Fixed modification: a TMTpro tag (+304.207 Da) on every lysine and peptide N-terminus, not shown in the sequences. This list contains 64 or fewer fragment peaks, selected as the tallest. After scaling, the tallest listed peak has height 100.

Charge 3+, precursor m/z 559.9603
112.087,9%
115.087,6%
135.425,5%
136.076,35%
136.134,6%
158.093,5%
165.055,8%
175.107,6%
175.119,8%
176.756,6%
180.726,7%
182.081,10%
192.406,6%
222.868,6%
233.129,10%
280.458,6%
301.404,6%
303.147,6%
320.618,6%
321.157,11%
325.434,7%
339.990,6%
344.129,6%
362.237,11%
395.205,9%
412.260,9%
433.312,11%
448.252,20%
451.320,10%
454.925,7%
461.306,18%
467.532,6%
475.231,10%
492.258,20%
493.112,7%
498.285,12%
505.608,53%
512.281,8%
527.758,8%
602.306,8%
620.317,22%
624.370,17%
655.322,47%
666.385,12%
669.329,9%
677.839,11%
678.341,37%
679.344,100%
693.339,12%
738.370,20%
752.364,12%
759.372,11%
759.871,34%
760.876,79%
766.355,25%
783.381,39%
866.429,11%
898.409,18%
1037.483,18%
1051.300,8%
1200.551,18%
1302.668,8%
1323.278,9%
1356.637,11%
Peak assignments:
182.081: y1 +Y
395.205: y3 +GR
655.322: y5 +PY
783.381: y6 +Q
898.409: y7 +D
527.758: y8 2+ +R
362.237: b1 +G
461.306: b2 +V
624.370: b3 +Y
448.252: b5 2+ +RD
512.281: b6 2+ +Q
321.157: y2-NH3
766.355: y6-NH3
1037.483: y8-NH3
1200.551: y9-NH3
433.312: a2
112.087: immonium R-NH3
136.076: immonium Y
Putative peptide: GVYRDQPYGRY
Chance of being right: 90%
Other contenders: GVYRDQYPGRY [5%]
The order of two neighbouring residues is in doubt.
Modified residues: only the fixed ones
Chemical formula: C70[13C]7H113N19[15N]2O21
Theoretical neutral mass: 1676.8595 Da
Protein: KH domain-containing, RNA-binding, signal transduction-associated protein 3 (Khdrbs3, Q9R226)
Species: Mus musculus
Residues whose order the peaks leave open: P7-Y8, G9-R10

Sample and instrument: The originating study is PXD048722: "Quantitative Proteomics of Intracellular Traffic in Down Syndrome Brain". Sample origin: Mus musculus. Sample conditions: strain: Ts65Dn x B6C3F1 offspring; material: cerebral cortex synaptic fraction; extract: Triton-insoluble synaptic fraction. Protein cleavage by trypsin. Source instrument: Orbitrap Fusion.